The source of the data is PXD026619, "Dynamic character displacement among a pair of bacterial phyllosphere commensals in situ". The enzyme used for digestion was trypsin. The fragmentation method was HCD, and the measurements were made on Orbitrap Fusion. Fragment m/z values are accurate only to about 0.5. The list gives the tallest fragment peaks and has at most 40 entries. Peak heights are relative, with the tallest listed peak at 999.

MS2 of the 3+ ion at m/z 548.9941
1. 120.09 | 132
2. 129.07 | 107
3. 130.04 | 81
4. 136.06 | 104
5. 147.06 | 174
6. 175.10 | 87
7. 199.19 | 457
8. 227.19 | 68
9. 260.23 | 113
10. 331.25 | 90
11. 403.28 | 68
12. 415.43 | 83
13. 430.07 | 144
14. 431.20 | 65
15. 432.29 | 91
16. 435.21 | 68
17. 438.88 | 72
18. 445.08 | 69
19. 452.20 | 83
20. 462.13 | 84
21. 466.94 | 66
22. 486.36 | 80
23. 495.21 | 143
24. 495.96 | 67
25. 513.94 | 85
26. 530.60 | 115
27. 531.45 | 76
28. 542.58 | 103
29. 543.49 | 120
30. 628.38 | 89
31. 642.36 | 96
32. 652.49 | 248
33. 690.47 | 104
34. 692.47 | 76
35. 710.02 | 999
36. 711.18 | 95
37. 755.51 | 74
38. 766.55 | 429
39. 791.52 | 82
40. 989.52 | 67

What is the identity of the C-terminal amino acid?
Lysine (K).

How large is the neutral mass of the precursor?
The calculation (m/z − 1.00728) × 3 returns 1643.960 Da.

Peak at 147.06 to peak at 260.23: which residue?
The spacing of 113.17 matches leucine or isoleucine (L/I), whose residue mass is 113.08.

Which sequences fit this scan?
IIDGREAVTFLVALK
Probability correct: 0.99
Other possibilities: none

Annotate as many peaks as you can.
m/z 120.09: imm. F
m/z 129.07: y1-H2O
m/z 147.06: y1
m/z 199.19: a2
m/z 227.19: b2
m/z 260.23: y2
m/z 331.25: y3
m/z 543.49: y5
m/z 652.49: y12 2+
m/z 690.47: y6
m/z 710.02: y13 2+
m/z 755.51: b7
m/z 766.55: y14 2+
m/z 791.52: y7

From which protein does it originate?
Dihydrolipoyllysine-residue succinyltransferase component of 2-oxoglutarate dehydrogenase complex (NS258_14230, A0A147J674, Sphingomonas sanguinis), residues 387 to 401 (shared; other genes: 3).

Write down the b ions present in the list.
b2 and b7.